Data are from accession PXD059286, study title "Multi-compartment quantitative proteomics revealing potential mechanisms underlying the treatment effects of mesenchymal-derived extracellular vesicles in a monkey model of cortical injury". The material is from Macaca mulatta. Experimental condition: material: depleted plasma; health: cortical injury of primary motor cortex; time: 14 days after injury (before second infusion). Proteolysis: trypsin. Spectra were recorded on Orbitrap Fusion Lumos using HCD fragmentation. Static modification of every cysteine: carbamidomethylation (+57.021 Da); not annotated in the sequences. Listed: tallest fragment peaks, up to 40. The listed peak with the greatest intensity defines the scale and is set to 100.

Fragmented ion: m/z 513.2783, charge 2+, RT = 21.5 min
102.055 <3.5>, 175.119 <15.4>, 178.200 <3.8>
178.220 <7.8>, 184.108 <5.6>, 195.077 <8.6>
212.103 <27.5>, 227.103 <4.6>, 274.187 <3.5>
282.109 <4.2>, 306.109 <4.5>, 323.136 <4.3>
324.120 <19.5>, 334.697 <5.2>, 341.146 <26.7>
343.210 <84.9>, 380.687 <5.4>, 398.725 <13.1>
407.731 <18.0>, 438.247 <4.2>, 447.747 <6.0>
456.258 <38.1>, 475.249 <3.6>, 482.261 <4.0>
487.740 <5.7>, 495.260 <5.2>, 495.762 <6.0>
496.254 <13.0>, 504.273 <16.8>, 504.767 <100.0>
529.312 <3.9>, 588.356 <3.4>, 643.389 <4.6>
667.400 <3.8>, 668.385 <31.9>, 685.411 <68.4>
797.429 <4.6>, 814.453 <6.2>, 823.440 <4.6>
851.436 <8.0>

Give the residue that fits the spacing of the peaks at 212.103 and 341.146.
A gap of 129.043 fits glutamate (E), residue mass 129.043.

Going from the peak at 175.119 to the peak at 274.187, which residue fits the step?
The residue matching the gap of 99.068 is valine (V), residue mass 99.068.

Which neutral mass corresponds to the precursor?
1024.542 Da, from (m/z − 1.00728) × 2.

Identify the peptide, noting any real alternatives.
NPEPGTRVR
Confidence: 99%

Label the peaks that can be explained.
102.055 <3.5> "Imm-E", 175.119 <15.4> "y1", 178.200 <3.8> "?"
178.220 <7.8> "?", 184.108 <5.6> "a2", 195.077 <8.6> "b2-NH3"
212.103 <27.5> "b2", 227.103 <4.6> "internal PE", 274.187 <3.5> "y2"
282.109 <4.2> "?", 306.109 <4.5> "?", 323.136 <4.3> "b3-H2O"
324.120 <19.5> "b3-NH3", 334.697 <5.2> "y6-NH3^2", 341.146 <26.7> "b3"
343.210 <84.9> "y6^2", 380.687 <5.4> "?", 398.725 <13.1> "y7-H2O^2"
407.731 <18.0> "y7^2", 438.247 <4.2> "?", 447.747 <6.0> "y8-NH3^2"
456.258 <38.1> "y8^2", 475.249 <3.6> "?", 482.261 <4.0> "?"
487.740 <5.7> "?", 495.260 <5.2> "?", 495.762 <6.0> "?"
496.254 <13.0> "?", 504.273 <16.8> "precursor-H2O^2", 504.767 <100.0> "precursor-NH3^2"
529.312 <3.9> "?", 588.356 <3.4> "y5", 643.389 <4.6> "?"
667.400 <3.8> "y6-H2O", 668.385 <31.9> "y6-NH3", 685.411 <68.4> "y6"
797.429 <4.6> "y7-NH3", 814.453 <6.2> "y7", 823.440 <4.6> "a8"
851.436 <8.0> "b8"

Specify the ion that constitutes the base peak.
m/z 504.767 is due to precursor-NH3^2, that is, the whole peptide after loss of ammonia.

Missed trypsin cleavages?
1 (after R7).

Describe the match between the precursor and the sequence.
The theoretical m/z is 513.2780, which gives an error of +0.6 ppm.

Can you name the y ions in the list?
y1, y2, y5, y6, y7 and y8.